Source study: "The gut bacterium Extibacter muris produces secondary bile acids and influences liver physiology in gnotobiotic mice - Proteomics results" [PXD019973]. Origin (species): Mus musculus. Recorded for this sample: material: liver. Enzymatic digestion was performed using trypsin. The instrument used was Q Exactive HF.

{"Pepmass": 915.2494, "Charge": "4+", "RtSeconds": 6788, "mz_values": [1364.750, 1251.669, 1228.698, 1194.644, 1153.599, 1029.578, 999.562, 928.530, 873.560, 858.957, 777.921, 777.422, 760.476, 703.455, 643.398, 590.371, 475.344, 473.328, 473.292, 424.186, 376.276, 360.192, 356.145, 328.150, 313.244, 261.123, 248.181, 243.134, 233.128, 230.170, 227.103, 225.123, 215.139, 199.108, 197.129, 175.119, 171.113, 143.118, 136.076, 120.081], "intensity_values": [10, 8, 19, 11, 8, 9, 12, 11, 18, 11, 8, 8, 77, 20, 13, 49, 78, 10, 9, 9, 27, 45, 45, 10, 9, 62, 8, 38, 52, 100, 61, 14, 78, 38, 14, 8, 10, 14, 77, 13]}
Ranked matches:
- EIYPYVIQELRPTLNELGISTPEELGLDK(+229.16)V (confidence 60%)
Assignments:
immonium Y: 136.076
internal LG-28: 143.118
internal LG: 171.113
internal PT: 199.108
a_2: 215.139
b_2-18: 225.123
internal PE: 227.103
cleaved tag: 230.170
internal YP-28: 233.128
b_2: 243.134
internal YP: 261.123
internal TPE: 328.150
internal PEE: 356.145
internal PYV: 360.192
internal YPY: 424.186
internal DK(+229.16): 473.292
y_2: 475.344
y_3: 590.371
internal GLDK(+229.16): 643.398
y_4: 703.455
y_5: 760.476
y_6: 873.560
y_9: 1228.698